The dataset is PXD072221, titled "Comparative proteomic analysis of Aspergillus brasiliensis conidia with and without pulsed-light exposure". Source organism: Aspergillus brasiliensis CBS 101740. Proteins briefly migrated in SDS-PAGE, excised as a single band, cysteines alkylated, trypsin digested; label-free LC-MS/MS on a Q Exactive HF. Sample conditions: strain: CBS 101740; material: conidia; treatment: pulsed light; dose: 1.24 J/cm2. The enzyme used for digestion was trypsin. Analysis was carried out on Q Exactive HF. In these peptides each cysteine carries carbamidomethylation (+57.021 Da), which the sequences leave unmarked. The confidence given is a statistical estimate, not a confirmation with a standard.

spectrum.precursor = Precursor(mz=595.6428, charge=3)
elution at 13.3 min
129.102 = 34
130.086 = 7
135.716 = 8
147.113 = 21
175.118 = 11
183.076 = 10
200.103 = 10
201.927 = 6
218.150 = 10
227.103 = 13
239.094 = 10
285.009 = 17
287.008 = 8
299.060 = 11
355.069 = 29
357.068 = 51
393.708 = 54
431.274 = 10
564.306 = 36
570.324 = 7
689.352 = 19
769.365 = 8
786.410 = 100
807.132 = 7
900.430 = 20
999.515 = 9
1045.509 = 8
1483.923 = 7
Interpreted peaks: y(1) +R 175.118, y(4) +AKG 431.274, y(6) +EE 689.352, b(2) +AQ 200.103, b(5) +EKI 570.324, b(7) +SE 786.410, b(7) 2+ 393.708, b(8) +N 900.430, b(9) +V 999.515, b(2)-NH3 183.076, b(7)-NH3 769.365, internal PE 227.103
Peptide: AQEKISENVPEEAKGR 99%
Mods: none | Chemical formula: C74H125N23O28 | Calculated mass: 1783.9064 Da | Precursor mass error: +0.1 ppm | Source protein: Uncharacterized protein (ASPBRDRAFT_119451, A0A1L9USW0) | Location: 250-265